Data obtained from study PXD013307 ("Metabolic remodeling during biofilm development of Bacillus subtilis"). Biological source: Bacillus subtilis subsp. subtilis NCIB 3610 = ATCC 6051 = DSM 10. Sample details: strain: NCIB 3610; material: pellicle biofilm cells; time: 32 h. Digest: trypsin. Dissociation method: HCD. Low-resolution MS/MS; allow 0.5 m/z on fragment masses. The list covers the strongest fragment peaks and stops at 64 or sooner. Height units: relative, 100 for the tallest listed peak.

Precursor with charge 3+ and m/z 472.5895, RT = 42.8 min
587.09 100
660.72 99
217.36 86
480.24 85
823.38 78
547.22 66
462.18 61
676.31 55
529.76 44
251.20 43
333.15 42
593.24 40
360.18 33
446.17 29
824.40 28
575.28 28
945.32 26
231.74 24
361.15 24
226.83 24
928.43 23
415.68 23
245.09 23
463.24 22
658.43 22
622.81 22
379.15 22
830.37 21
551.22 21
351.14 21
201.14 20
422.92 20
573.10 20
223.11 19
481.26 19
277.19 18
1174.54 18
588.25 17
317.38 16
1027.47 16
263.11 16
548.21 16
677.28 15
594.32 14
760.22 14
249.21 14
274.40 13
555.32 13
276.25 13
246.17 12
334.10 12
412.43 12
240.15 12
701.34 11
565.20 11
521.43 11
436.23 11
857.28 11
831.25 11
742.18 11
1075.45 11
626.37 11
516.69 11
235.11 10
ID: HLQTLFETLGEK
ID confidence: confident
PTMs: none; Elemental formula: C64H102N16O20; Monoisotopic mass: 1414.7456 Da; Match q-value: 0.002; Protein: Penicillin-binding protein 4* (pbpE, P32959); Residues: 8-19; Observed mass: 1414.747 Da; Order not fixed by the main ion series: H1-L2, E11-K12
Peaks accounted for:
| m/z | ion |
|---|---|
| 276.25 | y2 |
| 333.15 | y3 |
| 446.17 | y4 |
| 547.22 | y5 |
| 676.31 | y6 |
| 823.38 | y7 |
| 412.43 | y7^2 |
| 251.20 | b2 |
| 379.15 | b3 |
| 480.24 | b4 |
| 593.24 | b5 |
| 462.18 | b4-H2O |
| 575.28 | b5-H2O |
| 626.37 | b11-H2O^2 |
| 223.11 | a2 |
| 351.14 | a3 |
| 481.26 | b4 iso1 |
| 548.21 | y5 iso1 |
| 594.32 | b5 iso1 |
| 677.28 | y6 iso1 |
| 824.40 | y7 iso1 |